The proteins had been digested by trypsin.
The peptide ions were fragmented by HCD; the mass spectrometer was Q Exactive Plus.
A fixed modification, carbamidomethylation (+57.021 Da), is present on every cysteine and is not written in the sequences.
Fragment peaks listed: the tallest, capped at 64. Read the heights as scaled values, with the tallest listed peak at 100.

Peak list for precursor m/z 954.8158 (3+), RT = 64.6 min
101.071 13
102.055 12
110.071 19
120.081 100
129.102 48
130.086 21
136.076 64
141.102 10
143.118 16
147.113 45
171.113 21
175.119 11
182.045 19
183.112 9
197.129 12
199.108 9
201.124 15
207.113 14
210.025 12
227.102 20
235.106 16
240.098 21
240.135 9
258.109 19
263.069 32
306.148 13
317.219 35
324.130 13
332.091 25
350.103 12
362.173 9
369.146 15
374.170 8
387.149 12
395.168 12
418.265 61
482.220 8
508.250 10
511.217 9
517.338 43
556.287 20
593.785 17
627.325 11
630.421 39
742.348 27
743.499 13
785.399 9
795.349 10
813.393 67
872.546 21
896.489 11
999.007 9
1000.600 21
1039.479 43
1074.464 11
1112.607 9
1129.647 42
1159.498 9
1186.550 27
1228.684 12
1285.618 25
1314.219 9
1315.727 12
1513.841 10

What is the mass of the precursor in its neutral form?
Neutral mass: 2861.426 Da; formula: (m/z − 1.00728) × 3.

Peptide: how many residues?
Its length is 26 residues.

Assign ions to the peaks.
147.113: y(1), 317.219: y(3), 418.265: y(4), 517.338: y(5), 630.421: y(6), 743.499: y(7), 872.546: y(8), 1000.600: y(9), 1129.647: y(10), 1315.727: y(12), 235.106: b(2), 306.148: b(3), 556.287: b(5), 627.325: b(6), 742.348: b(7), 813.393: b(8), 1039.479: b(10), 1186.550: b(11), 593.785: b(11)^2+, 1285.618: b(12), 129.102: y(1)-18, 130.086: y(1)-17, 201.124: y(4)-17^2+, 1112.607: y(10)-17, 207.113: a(2), 785.399: a(8), 143.118: int. GI-28, 171.113: int. GI, 199.108: int. PE-28, 227.102: int. PE, 240.098: int. EQ-18, 258.109: int. EQ, 263.069: int. DM[+15.9949], 324.130: int. HAD, 332.091: int. DM[+15.9949]S-18, 350.103: int. DM[+15.9949]S, 362.173: int. FVD, 374.170: int. PEF, 387.149: int. EQE, 395.168: int. HADA, 101.071: immonium Q, 102.055: immonium E, 110.071: immonium H, 120.081: immonium F, 136.076: immonium Y

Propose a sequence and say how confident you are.
YAAIHADAPEFVDM[+15.9949]SVEQEILVTGIK
Conf.: confident

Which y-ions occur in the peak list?
y1, y3, y4, y5, y6, y7, y8, y9, y10 and y12.

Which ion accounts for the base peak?
m/z 120.081 is labelled immonium F, which refers to the immonium ion of phenylalanine.

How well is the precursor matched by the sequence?
The error is +3.4 ppm relative to the theoretical m/z of 954.8125.